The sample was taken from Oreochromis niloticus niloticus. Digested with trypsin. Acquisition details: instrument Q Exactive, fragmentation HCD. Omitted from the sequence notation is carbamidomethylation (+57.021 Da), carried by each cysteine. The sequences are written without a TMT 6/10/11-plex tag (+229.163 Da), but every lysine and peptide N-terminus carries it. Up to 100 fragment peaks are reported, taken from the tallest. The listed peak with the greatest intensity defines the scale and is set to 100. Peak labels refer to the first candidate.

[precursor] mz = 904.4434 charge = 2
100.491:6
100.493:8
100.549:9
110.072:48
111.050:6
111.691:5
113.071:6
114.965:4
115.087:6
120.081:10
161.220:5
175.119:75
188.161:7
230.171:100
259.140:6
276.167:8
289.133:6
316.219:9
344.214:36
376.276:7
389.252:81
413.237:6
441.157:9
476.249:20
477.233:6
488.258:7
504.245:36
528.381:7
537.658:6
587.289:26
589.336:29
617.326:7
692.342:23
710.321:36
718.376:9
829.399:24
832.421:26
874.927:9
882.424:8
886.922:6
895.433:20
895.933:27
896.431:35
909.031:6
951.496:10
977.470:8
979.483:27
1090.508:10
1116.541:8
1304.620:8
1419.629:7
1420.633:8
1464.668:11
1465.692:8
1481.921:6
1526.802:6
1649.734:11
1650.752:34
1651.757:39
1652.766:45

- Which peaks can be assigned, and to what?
  y1 175.119
y2 276.167
y3 389.252
y6 692.342
y7 829.399
y9 1090.508
y12 1464.668
b1 344.214
b2 504.245
b3 617.326
b4 718.376
b5 832.421
b6 979.483
b7 1116.541
b8++ 587.289
b9 1304.620
b10 1419.629
b10++ 710.321
y2-NH3 259.140
a1 316.219
a2 476.249
a3 589.336
a6 951.496
parent-H2O++ 895.433
parent-NH3++ 895.933
internal-HGMD 441.157
immonium H 110.072
immonium F 120.081
cleaved tag 230.171
parent-NH3++ M+1 896.431
b10 M+1 1420.633

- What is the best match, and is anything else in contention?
  NCLTNFHGMDLTR
Est. probability: 0.99